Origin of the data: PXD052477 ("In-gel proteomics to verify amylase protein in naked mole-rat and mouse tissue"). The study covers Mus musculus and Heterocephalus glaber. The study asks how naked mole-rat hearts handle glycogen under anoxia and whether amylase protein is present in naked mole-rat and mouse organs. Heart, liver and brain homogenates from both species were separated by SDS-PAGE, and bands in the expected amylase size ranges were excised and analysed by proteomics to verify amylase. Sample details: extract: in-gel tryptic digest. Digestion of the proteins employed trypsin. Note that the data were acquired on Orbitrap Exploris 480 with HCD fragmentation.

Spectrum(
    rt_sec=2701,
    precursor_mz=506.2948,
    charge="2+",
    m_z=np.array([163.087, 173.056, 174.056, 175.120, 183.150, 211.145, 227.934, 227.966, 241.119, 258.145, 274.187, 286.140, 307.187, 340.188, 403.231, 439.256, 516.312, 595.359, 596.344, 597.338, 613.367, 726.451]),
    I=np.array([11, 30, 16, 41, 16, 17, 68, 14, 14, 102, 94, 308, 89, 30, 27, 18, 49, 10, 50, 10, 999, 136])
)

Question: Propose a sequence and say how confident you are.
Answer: DGLIPLEVR
Confidence in the match: 99%

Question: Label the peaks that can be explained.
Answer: [(173.056, "b2"), (175.120, "y1"), (183.150, "IP-CO internal"), (211.145, "IP internal"), (258.145, "a3"), (274.187, "y2"), (286.140, "b3"), (307.187, "y5++"), (340.188, "PLE internal"), (403.231, "y3"), (439.256, "PLEV internal"), (516.312, "y4"), (595.359, "y5-H2O"), (596.344, "y5-NH3"), (613.367, "y5"), (726.451, "y6")]

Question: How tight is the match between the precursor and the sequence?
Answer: With a calculated m/z of 506.2953, the error comes to -1.0 ppm.